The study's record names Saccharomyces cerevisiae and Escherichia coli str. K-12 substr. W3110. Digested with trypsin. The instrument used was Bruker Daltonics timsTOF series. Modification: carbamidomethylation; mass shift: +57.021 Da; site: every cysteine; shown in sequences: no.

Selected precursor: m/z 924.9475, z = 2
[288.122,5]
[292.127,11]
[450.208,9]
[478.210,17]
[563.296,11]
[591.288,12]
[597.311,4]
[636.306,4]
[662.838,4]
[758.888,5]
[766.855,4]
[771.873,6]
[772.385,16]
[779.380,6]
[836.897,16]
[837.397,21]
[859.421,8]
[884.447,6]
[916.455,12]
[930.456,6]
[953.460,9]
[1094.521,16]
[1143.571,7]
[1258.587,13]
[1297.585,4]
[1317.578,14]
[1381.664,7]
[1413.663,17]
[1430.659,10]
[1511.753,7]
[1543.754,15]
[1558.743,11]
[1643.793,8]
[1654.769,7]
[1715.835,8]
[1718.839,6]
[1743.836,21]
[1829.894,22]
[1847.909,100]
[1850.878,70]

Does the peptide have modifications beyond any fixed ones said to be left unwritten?
No modification to report.

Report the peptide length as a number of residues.
It has 17 residues.

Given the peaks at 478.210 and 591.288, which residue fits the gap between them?
The residue mass of leucine or isoleucine (L/I) is 113.084, which matches the gap of 113.078.

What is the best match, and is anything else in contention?
GYAWLDTGTHQSLIEAS (90%)

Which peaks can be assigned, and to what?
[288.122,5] [y3-H2O]
[292.127,11] [b3]
[450.208,9] [unassigned]
[478.210,17] [b4]
[563.296,11] [a5]
[591.288,12] [b5]
[597.311,4] [unassigned]
[636.306,4] [unassigned]
[662.838,4] [unassigned]
[758.888,5] [unassigned]
[766.855,4] [unassigned]
[771.873,6] [unassigned]
[772.385,16] [b14++]
[779.380,6] [y14++]
[836.897,16] [b15++]
[837.397,21] [b15++ 13C]
[859.421,8] [unassigned]
[884.447,6] [y8]
[916.455,12] [unassigned]
[930.456,6] [unassigned]
[953.460,9] [unassigned]
[1094.521,16] [unassigned]
[1143.571,7] [y11]
[1258.587,13] [y12]
[1297.585,4] [unassigned]
[1317.578,14] [b12]
[1381.664,7] [unassigned]
[1413.663,17] [b13-NH3]
[1430.659,10] [b13]
[1511.753,7] [unassigned]
[1543.754,15] [b14]
[1558.743,11] [unassigned]
[1643.793,8] [unassigned]
[1654.769,7] [b15-H2O]
[1715.835,8] [a16]
[1718.839,6] [unassigned]
[1743.836,21] [b16]
[1829.894,22] [unassigned]
[1847.909,100] [unassigned]
[1850.878,70] [unassigned]

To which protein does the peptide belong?
Glucose-1-phosphate thymidylyltransferase 1 (rfbA, P37744, Escherichia coli), residues 221 to 237.

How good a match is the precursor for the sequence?
The calculated m/z equals 924.9418; accordingly, the error equals +6.2 ppm.

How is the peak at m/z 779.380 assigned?
The signal at m/z 779.380 is annotated y14++: the last 14 residues (WLDTGTHQSLIEAS), charge 2+.

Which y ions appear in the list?
y8, y11, y12 and y14.